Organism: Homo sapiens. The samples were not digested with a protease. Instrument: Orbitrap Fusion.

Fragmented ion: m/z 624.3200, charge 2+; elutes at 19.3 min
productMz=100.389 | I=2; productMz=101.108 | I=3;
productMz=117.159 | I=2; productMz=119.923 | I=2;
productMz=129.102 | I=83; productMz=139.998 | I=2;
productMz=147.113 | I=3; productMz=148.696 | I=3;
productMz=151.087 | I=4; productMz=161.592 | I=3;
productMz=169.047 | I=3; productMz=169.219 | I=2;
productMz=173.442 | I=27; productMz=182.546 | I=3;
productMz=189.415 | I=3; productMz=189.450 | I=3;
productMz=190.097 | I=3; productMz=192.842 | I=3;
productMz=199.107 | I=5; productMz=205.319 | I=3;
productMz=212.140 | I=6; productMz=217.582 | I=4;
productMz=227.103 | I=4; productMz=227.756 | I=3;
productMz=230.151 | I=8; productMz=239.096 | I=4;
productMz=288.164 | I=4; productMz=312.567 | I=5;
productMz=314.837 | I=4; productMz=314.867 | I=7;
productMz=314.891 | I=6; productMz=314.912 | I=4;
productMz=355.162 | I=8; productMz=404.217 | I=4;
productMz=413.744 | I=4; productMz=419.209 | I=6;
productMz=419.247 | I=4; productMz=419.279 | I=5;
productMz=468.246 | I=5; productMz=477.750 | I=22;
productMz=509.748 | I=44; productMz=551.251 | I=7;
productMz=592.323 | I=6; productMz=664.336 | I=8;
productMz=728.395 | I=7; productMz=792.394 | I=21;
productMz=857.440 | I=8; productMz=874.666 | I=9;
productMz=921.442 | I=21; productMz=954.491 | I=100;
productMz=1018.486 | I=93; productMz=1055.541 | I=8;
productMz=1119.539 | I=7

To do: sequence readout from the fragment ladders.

Precursor at m/z 624.3200 and 2+, hence neutral mass 1246.625 Da.

We read the y series from the C-terminus, starting from water plus a proton (19.018):
y1 147.113: +128.095 = K
y3 404.217: +257.104 = a gap that fits A + W, or E + Q (order open)
y4 551.251: +147.034 = M(+15.99)
y5 664.336: +113.085 = L/I
y6 792.394: +128.058 = Q
y7 921.442: +129.048 = E
y8 1018.486: +97.044 = P
y9 1119.539: +101.053 = T
Subtract the last y ion from the whole peptide (MH+): 128.09 = K

That gives KTPEQLM(+15.99)<gap 257.104>K; these steps do not settle the rest. I and L are not distinguished.

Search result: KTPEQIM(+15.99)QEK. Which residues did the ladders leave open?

- QE: calculated 257.101, observed 257.104
Total: 1246.623 Da calculated, 1246.625 Da from the precursor.

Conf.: 99%
Assignments:
- 147.113: y(1)
- 404.217: y(3)
- 551.251: y(4)
- 664.336: y(5)
- 792.394: y(6)
- 921.442: y(7)
- 1018.486: y(8)
- 509.748: y(8)++
- 1119.539: y(9)
- 230.151: b(2)
- 129.102: y(1)-H2O
- 728.395: y(6)-CH4SO
- 857.440: y(7)-CH4SO
- 954.491: y(8)-CH4SO
- 477.750: y(8)-CH4SO++
- 1055.541: y(9)-CH4SO
- 212.140: b(2)-H2O
- 101.108: a(1)
- 592.323: parent-CH4SO++
- 355.162: internal PEQ
- 468.246: internal PEQI